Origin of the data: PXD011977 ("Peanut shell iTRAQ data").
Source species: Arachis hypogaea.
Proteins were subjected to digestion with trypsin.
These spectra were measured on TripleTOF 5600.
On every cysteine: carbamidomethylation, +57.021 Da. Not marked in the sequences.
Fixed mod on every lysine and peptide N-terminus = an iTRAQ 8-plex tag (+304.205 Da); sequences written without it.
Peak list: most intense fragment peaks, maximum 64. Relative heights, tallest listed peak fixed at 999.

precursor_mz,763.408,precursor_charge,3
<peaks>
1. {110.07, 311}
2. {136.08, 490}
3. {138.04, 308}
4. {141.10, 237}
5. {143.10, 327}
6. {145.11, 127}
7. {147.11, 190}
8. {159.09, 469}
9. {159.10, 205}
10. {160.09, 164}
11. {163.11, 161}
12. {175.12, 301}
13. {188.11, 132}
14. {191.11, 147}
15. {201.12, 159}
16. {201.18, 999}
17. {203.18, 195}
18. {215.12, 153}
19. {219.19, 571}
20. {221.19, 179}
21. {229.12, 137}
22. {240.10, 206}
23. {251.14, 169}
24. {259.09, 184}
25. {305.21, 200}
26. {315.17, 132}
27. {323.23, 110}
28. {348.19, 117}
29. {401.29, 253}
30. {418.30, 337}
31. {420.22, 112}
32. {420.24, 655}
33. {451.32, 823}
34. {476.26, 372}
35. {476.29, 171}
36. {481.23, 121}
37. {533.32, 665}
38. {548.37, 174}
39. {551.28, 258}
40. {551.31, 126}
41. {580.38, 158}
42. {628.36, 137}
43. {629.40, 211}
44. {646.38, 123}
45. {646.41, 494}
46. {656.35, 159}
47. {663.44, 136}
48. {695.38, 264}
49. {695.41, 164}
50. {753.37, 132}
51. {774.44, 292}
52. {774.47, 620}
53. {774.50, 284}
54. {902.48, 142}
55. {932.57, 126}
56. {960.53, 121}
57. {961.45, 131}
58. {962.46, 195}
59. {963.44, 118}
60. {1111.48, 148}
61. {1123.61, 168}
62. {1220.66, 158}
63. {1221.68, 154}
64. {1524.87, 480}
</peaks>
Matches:
- DLIQWYVDQQN[+0.9840]EK - moderate
- DLIQWYVDQQNEK as its M+1 isotope - very weak
Either deamidation, or the instrument picked a heavier isotope.
Observed mass: 2287.202 Da
Fragment annotation, taking the likeliest candidate: 451.32 -> y1 +K, 695.38 -> y3 +N[+0.9840]E, 348.19 -> y3^2, 476.26 -> y5^2 +QQ, 420.24 -> b1 +D, 533.32 -> b2 +L, 646.41 -> b3 +I, 774.47 -> b4 +Q, 1123.61 -> b6 +WY, 136.08 -> imm Y, 159.09 -> imm W